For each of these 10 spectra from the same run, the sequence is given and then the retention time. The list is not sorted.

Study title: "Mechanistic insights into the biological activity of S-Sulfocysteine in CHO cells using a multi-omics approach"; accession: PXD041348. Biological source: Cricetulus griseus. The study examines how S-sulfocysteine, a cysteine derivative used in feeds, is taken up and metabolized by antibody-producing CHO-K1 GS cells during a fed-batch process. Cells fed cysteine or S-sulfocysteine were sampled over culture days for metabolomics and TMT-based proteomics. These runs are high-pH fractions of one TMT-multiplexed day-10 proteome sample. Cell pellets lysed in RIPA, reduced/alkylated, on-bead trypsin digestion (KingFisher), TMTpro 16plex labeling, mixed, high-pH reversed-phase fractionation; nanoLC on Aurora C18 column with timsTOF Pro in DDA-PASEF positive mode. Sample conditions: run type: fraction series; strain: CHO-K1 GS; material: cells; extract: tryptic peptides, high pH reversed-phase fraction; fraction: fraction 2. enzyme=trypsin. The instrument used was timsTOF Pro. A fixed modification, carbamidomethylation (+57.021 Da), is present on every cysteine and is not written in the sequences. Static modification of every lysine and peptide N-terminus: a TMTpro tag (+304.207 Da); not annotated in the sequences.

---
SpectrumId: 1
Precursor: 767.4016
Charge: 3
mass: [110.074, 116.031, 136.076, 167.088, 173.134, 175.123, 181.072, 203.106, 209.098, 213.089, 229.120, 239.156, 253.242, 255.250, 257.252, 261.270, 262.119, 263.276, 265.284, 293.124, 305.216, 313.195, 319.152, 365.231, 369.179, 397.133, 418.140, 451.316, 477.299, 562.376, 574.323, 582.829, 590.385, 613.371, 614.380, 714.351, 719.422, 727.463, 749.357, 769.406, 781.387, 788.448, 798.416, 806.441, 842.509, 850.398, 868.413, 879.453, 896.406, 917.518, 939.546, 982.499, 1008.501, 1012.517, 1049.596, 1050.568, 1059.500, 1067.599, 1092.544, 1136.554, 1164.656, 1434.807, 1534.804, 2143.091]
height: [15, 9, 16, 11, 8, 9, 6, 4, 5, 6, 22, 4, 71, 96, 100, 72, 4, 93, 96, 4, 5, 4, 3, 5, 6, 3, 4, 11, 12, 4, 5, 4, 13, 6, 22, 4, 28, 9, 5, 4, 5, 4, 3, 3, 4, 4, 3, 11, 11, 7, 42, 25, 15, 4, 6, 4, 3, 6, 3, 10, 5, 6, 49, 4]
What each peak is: {"y5": 939.55, "b4": 719.42, "y2": 614.38, "imm(Y)": 136.08, "b6": 1008.50, "b3": 590.39, "b2": 477.30, "y1": 451.32, "b5": 879.45, "b7": 1136.55, "y3": 727.46, "y6-H2O": 1049.60, "y6": 1067.60, "cleaved tag": 305.22, "y7-NH3++": 574.32, "y7": 1164.66, "int CEQ": 418.14, "y6-NH3": 1050.57, "y7++": 582.83}
Candidate: ATIECEQPQPDLYK - 90%
RT: 98.9 min

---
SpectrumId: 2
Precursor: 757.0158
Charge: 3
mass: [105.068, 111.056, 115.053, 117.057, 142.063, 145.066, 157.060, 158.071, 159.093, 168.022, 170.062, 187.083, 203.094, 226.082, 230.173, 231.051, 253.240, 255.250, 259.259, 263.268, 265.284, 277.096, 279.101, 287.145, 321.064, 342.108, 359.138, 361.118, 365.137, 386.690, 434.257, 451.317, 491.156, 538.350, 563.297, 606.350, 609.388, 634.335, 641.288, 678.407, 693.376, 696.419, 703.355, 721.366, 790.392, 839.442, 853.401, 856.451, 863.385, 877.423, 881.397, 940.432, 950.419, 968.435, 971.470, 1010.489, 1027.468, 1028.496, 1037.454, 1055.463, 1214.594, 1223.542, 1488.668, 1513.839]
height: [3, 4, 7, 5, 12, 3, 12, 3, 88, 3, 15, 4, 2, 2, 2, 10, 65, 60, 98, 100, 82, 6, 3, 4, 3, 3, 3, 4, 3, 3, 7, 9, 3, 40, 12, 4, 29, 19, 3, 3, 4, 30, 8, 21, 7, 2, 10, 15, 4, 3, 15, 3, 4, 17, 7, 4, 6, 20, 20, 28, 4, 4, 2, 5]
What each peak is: {"imm(W)": 159.09, "y2": 538.35, "y4": 696.42, "y3": 609.39, "b7": 1055.46, "b4": 721.37, "b7-H2O": 1037.45, "y7": 1028.50, "b3": 634.34, "b6": 968.44, "b5": 881.40, "y5": 856.45, "b2": 563.30, "a5": 853.40, "y1": 451.32, "b4-H2O": 703.36, "b1": 434.26, "y6": 971.47, "a7": 1027.47, "b5-H2O": 863.39, "a4": 693.38, "b8-H2O": 1223.54, "b6-H2O": 950.42, "y7-H2O": 1010.49, "a6": 940.43, "y4-H2O": 678.41}
Candidate: EEASCSSWGDCSASK - 99%
RT: 73.2 min

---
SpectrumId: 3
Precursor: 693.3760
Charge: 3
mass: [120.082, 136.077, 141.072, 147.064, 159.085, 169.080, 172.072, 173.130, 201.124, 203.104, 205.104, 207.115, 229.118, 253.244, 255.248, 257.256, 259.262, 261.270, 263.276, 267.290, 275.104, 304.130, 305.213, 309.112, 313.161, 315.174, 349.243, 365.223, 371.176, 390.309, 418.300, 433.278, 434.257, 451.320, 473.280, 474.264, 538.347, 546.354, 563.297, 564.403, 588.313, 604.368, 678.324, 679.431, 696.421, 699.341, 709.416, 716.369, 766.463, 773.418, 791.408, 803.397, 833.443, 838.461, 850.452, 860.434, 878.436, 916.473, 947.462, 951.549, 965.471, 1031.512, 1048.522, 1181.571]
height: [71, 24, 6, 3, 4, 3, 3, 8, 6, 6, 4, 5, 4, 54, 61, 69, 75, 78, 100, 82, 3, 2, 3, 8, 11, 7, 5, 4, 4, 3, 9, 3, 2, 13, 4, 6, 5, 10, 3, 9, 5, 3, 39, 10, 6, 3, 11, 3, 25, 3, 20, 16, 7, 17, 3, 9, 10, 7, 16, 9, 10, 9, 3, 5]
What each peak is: {"imm(F)": 120.08, "b3": 678.32, "y4": 766.46, "b4": 791.41, "b6-H2O": 947.46, "y1": 451.32, "b6": 965.47, "b5": 878.44, "y3": 679.43, "y2": 564.40, "b5-H2O": 860.43, "b8-H2O": 1181.57, "b2": 563.30, "cleaved tag": 305.21, "b1": 434.26}
Candidate: EEDLSSFSISDLK - 99%
RT: 136.8 min

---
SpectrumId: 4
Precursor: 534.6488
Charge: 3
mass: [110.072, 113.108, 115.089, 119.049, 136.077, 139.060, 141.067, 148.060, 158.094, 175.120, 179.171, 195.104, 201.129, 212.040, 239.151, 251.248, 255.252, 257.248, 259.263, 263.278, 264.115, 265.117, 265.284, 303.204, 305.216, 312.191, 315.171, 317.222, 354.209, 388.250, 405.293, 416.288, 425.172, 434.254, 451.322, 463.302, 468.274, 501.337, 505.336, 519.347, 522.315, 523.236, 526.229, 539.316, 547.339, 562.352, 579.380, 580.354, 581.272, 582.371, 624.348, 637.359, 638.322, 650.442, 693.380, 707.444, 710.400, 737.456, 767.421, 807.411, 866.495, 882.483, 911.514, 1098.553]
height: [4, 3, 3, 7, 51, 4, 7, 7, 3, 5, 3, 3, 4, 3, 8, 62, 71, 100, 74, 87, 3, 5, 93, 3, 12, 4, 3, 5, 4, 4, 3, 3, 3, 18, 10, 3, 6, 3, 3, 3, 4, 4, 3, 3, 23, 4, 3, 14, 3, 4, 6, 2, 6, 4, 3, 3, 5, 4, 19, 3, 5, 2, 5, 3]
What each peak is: {"imm(Y)": 136.08, "b2": 547.34, "b4": 767.42, "b1": 434.25, "y2": 580.35, "y1": 451.32, "b5": 866.50, "b3": 710.40, "y2-H2O": 562.35, "a2": 519.35}
Candidate: ELYGVGVEK - 99%
RT: 100.3 min

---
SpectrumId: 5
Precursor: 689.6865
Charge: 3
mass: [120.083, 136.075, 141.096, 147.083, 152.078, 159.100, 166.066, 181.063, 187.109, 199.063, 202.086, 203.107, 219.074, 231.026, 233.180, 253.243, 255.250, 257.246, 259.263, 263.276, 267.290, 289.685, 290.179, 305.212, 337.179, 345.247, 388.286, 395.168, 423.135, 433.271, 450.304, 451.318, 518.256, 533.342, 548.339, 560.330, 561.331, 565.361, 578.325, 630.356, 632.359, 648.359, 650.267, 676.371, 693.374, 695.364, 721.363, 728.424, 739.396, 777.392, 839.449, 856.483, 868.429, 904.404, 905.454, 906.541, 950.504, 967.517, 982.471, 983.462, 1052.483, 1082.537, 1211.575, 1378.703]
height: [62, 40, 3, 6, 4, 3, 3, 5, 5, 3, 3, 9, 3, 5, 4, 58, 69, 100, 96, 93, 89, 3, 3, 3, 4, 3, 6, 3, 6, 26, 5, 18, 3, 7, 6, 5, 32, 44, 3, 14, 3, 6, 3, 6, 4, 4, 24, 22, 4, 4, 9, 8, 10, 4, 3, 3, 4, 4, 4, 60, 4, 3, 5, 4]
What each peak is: {"imm(F)": 120.08, "b5": 983.46, "y2": 565.36, "imm(Y)": 136.08, "b2": 561.33, "b1": 433.27, "b3": 721.36, "y3": 728.42, "y1": 451.32, "b4": 868.43, "y4-NH3": 839.45, "y4": 856.48, "a2": 533.34, "int CFD": 423.14, "y2-NH3": 548.34, "b7": 1211.58, "a3": 693.37, "y5-H2O": 967.52, "cleaved tag": 305.21, "b6": 1082.54}
Candidate: QQCFDVEQYNK - 99%
RT: 89.6 min

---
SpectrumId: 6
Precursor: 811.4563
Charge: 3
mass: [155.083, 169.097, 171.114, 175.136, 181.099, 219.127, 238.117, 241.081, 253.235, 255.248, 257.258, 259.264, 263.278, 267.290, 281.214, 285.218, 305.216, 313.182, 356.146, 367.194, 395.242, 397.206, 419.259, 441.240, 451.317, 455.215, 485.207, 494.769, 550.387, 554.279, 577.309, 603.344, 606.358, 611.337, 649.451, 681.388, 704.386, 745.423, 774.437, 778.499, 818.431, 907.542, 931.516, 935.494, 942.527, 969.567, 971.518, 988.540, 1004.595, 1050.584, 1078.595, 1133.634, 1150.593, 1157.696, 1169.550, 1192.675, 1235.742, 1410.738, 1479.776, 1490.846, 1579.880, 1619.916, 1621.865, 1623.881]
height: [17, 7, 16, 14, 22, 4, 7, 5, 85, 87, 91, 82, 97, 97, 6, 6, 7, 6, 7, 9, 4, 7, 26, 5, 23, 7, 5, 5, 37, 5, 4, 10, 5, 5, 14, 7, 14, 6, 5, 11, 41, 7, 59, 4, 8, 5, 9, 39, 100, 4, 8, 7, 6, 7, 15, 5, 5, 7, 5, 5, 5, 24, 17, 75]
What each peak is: {"y6": 1004.60, "b6": 931.52, "b5": 818.43, "b7": 988.54, "y2": 550.39, "b1": 419.26, "y1": 451.32, "b4": 704.39, "y3": 649.45, "y4": 778.50, "b3": 603.34, "b7-NH3": 971.52, "y5": 907.54, "cleaved tag": 305.22, "int EPE": 356.15, "b11-H2O": 1410.74, "y7": 1133.63, "int PEEV": 455.22, "int PEEVV": 554.28}
Candidate: NPSTNLGPTLEPEEVVK - 99%
RT: 116.4 min

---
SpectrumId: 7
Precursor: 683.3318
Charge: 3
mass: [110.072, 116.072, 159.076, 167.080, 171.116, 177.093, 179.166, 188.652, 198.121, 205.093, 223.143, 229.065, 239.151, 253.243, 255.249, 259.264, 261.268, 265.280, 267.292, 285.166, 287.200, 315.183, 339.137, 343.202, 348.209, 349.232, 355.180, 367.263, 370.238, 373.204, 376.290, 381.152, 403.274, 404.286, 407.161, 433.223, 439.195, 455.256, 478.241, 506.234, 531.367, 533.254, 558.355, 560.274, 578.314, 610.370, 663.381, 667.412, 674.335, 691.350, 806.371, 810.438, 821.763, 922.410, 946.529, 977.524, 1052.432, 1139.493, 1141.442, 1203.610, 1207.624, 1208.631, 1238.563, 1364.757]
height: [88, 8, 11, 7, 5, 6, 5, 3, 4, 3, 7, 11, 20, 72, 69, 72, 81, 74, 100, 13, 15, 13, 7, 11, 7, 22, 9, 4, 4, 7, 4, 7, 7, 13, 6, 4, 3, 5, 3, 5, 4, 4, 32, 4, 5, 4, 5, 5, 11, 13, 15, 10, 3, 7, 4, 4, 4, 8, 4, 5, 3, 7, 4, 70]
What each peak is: {"imm(H)": 110.07, "b3": 558.36, "y7": 806.37, "y3-H2O": 315.18, "y6": 691.35, "b1": 404.29, "y6-NH3": 674.34, "b5": 810.44, "y10": 1139.49, "b4++": 348.21, "b6++": 455.26, "int PGHDV": 506.23, "y9": 1052.43, "y5-NH3": 560.27, "a1": 376.29, "y11": 1238.56, "int HDVS": 439.20}
Candidate: VPGHDVSMDDNPFGTR - 99%
RT: 94.3 min

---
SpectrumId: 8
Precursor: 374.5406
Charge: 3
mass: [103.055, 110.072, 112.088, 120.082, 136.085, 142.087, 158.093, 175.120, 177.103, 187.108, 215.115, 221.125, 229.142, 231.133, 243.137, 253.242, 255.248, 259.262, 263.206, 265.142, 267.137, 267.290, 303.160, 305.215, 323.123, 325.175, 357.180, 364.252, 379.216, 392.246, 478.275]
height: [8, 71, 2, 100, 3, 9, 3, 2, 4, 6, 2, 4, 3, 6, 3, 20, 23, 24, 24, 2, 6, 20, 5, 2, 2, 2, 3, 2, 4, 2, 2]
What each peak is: {"imm(F)": 120.08, "imm(H)": 110.07, "y4-NH3++": 231.13, "y3": 379.22, "y1-NH3": 158.09, "y1": 175.12, "cleaved tag": 305.22, "b1": 392.25, "imm(R-NH3)": 112.09, "a1": 364.25, "y4": 478.28}
Candidate: SHDVGFR - 90%
RT: 37.0 min

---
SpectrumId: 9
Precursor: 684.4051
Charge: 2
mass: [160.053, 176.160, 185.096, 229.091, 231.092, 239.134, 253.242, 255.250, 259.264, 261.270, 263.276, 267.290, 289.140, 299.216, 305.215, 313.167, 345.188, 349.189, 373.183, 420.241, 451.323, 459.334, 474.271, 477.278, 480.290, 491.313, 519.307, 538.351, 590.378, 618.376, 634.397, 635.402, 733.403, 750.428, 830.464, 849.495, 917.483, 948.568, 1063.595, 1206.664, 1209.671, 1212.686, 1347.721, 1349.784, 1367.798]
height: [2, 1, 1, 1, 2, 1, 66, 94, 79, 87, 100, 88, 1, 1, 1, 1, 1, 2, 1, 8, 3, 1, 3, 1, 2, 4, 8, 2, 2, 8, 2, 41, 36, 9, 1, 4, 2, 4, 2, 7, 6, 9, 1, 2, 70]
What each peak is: {"p": 1367.80, "y3": 635.40, "b4": 733.40, "y4": 750.43, "b2": 519.31, "b3": 618.38, "b1": 420.24, "y5": 849.50, "y6": 948.57, "a2": 491.31, "y1": 451.32, "y2": 538.35, "b6": 917.48, "a3": 590.38, "cleaved tag": 305.22, "b5": 830.46}
Candidate: DVVDPSK - 99%
RT: 71.8 min

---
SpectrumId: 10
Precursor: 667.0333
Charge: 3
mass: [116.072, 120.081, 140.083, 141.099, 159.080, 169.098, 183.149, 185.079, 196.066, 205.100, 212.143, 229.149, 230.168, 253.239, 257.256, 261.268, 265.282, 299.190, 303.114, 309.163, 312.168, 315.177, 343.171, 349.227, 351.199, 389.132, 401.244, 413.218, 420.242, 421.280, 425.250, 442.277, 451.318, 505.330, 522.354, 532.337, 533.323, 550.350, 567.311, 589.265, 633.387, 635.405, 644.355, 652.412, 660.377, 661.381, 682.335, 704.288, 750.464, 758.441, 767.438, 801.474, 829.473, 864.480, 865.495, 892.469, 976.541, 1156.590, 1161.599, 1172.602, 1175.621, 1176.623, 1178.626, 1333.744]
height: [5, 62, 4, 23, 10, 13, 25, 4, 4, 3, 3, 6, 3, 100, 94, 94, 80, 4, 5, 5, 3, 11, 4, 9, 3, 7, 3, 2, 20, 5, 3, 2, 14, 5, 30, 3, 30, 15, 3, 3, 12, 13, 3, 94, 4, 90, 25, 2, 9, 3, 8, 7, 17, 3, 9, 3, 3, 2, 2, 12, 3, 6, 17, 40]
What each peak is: {"b3": 661.38, "imm(F)": 120.08, "y2": 522.35, "b2": 533.32, "b1": 420.24, "b5": 829.47, "y1": 451.32, "a3": 633.39, "y4": 750.46, "y5": 865.50, "int SADD": 389.13, "a5": 801.47, "a2": 505.33, "b4": 758.44, "b6": 976.54, "b3-NH3": 644.36}
Candidate: DLQPAFSADDIAK - 99%
Probable co-eluting peptide: FDDPLLGPR/2 at m/z 667.37, with y4 442.28, b2 567.31, y6 652.41, b3 682.34, y7 767.44, b5 892.47
RT: 116.7 min